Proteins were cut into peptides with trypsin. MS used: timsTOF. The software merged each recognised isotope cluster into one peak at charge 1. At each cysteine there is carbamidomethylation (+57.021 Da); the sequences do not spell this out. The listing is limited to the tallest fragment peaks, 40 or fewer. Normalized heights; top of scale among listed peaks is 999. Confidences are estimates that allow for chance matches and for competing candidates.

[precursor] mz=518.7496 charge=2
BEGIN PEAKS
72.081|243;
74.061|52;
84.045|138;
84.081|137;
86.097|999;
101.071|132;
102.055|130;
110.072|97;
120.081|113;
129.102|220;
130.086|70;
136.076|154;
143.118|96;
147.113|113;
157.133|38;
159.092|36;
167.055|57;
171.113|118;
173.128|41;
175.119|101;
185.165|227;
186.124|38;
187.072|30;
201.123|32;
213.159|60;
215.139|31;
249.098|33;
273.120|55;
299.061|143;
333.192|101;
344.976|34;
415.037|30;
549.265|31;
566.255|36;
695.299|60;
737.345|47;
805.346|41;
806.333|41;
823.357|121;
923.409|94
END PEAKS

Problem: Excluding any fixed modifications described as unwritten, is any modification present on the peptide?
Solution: No, none to report.

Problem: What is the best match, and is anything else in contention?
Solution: LGESTTDWK
How sure: high, 99%

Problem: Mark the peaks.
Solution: imm(T) = 74.06; imm(E-H2O) = 84.05; imm(K-NH3) = 84.08; imm(L/I) = 86.10; imm(E) = 102.06; y1-H2O = 129.10; y1-NH3 = 130.09; a2 = 143.12; y1 = 147.11; imm(W) = 159.09; b2 = 171.11; y2 = 333.19; y4 = 549.27; y6 = 737.35; y8 = 923.41